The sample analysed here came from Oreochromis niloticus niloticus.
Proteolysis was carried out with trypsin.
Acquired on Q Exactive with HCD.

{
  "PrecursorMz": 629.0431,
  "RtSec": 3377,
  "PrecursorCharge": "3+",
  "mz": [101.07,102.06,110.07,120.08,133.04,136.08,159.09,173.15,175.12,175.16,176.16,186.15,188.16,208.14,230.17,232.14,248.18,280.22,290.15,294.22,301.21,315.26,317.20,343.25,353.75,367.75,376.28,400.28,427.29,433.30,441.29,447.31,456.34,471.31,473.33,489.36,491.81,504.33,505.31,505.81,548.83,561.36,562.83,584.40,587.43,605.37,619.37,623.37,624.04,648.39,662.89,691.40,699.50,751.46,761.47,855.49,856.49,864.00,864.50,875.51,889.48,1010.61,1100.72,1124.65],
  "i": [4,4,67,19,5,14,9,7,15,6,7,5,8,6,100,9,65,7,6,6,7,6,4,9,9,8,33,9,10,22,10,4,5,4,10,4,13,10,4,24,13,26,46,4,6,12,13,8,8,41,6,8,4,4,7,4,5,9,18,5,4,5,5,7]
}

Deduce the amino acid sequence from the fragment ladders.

Precursor at m/z 629.0431 and 3+, hence neutral mass 1884.107 Da.

Start at 19.018 (water plus a proton) and follow the y series from the C-terminus:
y1 376.28: +357.26 = K(+229.16)
y2 433.30: +57.02 = G
y3 504.33: +71.03 = A
y4 561.36: +57.03 = G
y5 648.39: +87.03 = S
y6 761.47: +113.08 = L/I
y7 875.51: +114.04 = N
Last y ion to MH+: 1009.60 = a gap of unknown composition

Beginning at a proton (1.007), read the b ions from the N-terminus:
b1 587.43: +586.42 = K(+229.16) with the terminal +229.16
b ion 1010.61: +423.18 = a gap of unknown composition
b ion 1124.65: +114.04 = N

Result: (tmt)-K(tmt)(423.18 Da)NLSGAGK(tmt), incomplete where a mass is shown. Each L may be isoleucine.

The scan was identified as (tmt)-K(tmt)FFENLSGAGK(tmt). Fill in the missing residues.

423.18: FFE, 423.179 by calculation
Total: 1884.108 Da calculated, 1884.107 Da from the precursor.

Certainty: confident, 99%
Ion assignments: 376.28 y1; 433.30 y2; 504.33 y3; 561.36 y4; 648.39 y5; 761.47 y6; 875.51 y7; 587.43 b1; 294.22 b1(2+); 367.75 b2(2+); 441.29 b3(2+); 1010.61 b4; 505.81 b4(2+); 1124.65 b5; 562.83 b5(2+); 619.37 b6(2+); 662.89 b7(2+); 691.40 b8(2+); 623.37 p-17(3+); 102.06 immonium E; 120.08 immonium F; 230.17 whole tag